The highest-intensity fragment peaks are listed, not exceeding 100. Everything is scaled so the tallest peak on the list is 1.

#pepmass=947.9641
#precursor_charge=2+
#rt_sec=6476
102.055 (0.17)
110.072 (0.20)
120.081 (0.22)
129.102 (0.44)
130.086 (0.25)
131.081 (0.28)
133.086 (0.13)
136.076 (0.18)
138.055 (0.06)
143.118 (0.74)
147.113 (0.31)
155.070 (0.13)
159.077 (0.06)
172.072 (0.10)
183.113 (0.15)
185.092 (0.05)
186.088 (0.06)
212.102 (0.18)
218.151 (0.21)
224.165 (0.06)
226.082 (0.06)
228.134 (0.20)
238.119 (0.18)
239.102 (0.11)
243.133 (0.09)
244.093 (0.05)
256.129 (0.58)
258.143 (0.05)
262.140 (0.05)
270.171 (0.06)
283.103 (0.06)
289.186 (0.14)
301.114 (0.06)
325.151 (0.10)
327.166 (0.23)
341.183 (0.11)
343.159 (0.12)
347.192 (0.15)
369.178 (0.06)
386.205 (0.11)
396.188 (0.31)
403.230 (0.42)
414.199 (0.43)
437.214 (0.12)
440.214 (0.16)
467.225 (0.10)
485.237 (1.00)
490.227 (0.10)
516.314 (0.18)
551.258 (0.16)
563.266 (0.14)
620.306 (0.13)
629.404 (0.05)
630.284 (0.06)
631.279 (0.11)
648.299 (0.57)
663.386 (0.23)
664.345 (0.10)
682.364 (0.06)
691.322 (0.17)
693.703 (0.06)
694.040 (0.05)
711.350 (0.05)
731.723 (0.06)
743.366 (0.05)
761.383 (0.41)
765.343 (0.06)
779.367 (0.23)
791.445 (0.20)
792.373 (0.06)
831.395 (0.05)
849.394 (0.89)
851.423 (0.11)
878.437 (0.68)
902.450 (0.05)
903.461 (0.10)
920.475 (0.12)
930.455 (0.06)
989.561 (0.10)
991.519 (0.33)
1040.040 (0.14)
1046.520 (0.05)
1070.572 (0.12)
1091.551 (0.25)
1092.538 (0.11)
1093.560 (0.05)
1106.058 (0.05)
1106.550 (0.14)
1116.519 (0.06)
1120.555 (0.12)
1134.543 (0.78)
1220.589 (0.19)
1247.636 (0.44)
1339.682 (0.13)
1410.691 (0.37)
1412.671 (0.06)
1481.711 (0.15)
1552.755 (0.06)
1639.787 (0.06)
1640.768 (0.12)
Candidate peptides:
#1 (+57.02)-TPSAAYLWVGTGASEAEK, probability 80%
Observed mass: 1893.914 Da
Annotation:
ion	m/z
y1	147.113
y3	347.192
y5	563.266
y7	691.322
y8	792.373
y9	849.394
y11	1134.543
y12	1247.636
y13	1410.691
y14	1481.711
y15	1552.755
y16	1639.787
b1	159.077
b2	256.129
b3	343.159
b4	414.199
b5	485.237
b6	648.299
b7	761.383
b9	1046.520
y1-H2O	129.102
y1-NH3	130.086
y2-H2O	258.143
y9-H2O	831.395
y10-H2O	930.455
y11-H2O	1116.519
b2-H2O	238.119
b3-H2O	325.151
b4-H2O	396.188
b5-H2O	467.225
b6-H2O	630.284
b7-H2O	743.366
a1	131.081
a2	228.134
a4	386.205
a6	620.306
int(PS)	185.092
int(PSAA)	327.166
int(PSAAY)	490.227
imm. E	102.055
imm. Y	136.076

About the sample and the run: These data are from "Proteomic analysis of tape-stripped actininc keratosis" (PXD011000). The sample was sourced from Homo sapiens. The sample: material: skin stratum corneum (tape strip); clinical group: actinic keratosis lesion. The sample was digested using trypsin. Tandem mass spectra were obtained on Q Exactive by means of HCD fragmentation.